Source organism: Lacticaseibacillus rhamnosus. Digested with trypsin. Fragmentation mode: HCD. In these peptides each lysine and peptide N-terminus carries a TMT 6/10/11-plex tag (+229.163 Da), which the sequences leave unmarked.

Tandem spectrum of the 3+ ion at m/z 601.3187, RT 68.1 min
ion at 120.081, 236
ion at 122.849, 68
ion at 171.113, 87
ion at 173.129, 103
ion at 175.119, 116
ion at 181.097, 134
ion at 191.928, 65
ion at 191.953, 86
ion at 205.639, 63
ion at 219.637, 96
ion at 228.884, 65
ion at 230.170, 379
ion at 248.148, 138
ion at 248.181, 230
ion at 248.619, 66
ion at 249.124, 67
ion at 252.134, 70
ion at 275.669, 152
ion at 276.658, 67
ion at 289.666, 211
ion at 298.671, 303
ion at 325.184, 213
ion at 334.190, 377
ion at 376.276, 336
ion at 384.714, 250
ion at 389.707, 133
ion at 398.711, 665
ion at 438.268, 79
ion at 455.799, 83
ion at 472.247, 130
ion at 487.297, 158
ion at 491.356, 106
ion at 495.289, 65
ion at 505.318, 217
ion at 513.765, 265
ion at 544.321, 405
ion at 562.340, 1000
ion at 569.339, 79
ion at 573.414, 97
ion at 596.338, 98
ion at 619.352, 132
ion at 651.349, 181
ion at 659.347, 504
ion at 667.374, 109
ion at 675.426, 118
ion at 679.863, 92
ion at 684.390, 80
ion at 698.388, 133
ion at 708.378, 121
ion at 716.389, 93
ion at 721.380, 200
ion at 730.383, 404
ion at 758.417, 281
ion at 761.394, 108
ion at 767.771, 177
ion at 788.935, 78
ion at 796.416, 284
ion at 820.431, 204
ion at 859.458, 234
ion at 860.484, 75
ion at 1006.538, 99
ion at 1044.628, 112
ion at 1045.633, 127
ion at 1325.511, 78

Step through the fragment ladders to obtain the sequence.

With a charge of 3+, the precursor at m/z 601.3187 amounts to 1800.934 Da as a neutral molecule.

The y ladder begins at 19.018 (water plus a proton) and is read from the C-terminus:
y1 175.119: +156.101 = R
y? 487.297: +312.178 = a stretch that the mass alone does not identify
y? 544.321: +57.024 = G
y? 659.347: +115.026 = D
y? 758.417: +99.070 = V
y? 859.458: +101.041 = T
y? 1006.538: +147.080 = F
Delta (MH+ - last y): 795.40 = a stretch that the mass alone does not identify

b series | from N-terminus | start H+ (1.007):
b2 438.268: +437.261 = a gap that could be A + H, after taking off the terminal +229.16
b3 495.289: +57.021 = G
b4 596.338: +101.049 = T
b5 667.374: +71.036 = A
b6 796.416: +129.042 = E

Reading, N- to C-terminus: [gap 437.261]GTAEFTVDG[gap 312.178]R (unresolved stretches are given as masses).

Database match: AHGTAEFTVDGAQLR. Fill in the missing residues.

The gap of 437.261 is [+229.1629]-AH, calculated 437.259.
The gap of 312.178 is AQL, calculated 312.180.
Peptide mass: 1800.932 Da (calculated).

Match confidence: 0.99
Peak identities:
b6(2+)	398.711
y6	659.347
y5	544.321
intact tag	230.170
b5(2+)	334.190
b4(2+)	298.671
b6	796.416
y7	758.417
b8-18(2+)	513.765
imm. F	120.081
y8	859.458
b5-18(2+)	325.184
b4-18(2+)	289.666
y4	487.297
b3(2+)	248.148
b6-18(2+)	389.707
b7(2+)	472.247
y1	175.119
b5	667.374
y9	1006.538
b4	596.338
b2(2+)	219.637
b2	438.268
internal FT	249.124
b3	495.289